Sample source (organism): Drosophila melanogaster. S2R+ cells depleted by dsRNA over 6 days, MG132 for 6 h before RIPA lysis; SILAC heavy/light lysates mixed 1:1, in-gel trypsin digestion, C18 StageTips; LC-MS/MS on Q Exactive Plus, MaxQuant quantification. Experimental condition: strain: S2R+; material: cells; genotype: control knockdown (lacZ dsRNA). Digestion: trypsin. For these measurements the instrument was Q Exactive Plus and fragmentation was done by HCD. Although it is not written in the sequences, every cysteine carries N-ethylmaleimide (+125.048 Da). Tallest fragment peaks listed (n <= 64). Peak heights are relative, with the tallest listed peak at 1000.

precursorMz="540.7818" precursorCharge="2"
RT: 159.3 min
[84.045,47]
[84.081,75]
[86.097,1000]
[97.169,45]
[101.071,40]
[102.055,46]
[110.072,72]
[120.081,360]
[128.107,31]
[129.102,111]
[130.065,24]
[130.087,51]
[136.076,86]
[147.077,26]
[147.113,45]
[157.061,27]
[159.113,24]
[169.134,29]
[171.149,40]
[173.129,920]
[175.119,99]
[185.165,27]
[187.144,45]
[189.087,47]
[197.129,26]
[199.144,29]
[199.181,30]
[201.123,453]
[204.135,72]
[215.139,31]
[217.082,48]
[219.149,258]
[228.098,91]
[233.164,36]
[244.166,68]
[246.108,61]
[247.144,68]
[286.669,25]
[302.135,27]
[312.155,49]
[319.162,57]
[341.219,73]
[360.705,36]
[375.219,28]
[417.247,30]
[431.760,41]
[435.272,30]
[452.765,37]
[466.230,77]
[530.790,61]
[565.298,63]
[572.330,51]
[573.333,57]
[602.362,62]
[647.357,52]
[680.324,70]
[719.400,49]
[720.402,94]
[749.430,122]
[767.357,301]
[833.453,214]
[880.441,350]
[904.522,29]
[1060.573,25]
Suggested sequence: SIISDVFDGK 99%
Formula: C48H77N11O17 | Theoretical neutral mass: 1079.5499 Da | Mass error: -0.8 ppm | Cleavages seen: 8 of 9 | Source protein: Ubiquitin carboxyl-terminal hydrolase (Usp20-33, Q8MSP3) | Position in protein: 322-331 | Protein's organism: Drosophila melanogaster | Observed mass: 1079.549 Da
Labelled peaks:
| m/z | ion |
|---|---|
| 84.08 | immonium K-NH3 |
| 86.10 | immonium L/I |
| 120.08 | immonium F |
| 129.10 | y(1)-H2O |
| 130.09 | y(1)-NH3 |
| 147.11 | y(1) |
| 173.13 | a(2) |
| 201.12 | b(2) |
| 204.14 | y(2) |
| 219.15 | int. VF-CO |
| 247.14 | int. VF |
| 302.14 | y(3)-NH3 |
| 319.16 | y(3) |
| 466.23 | y(4) |
| 565.30 | y(5) |
| 680.32 | y(6) |
| 767.36 | y(7) |
| 880.44 | y(8) |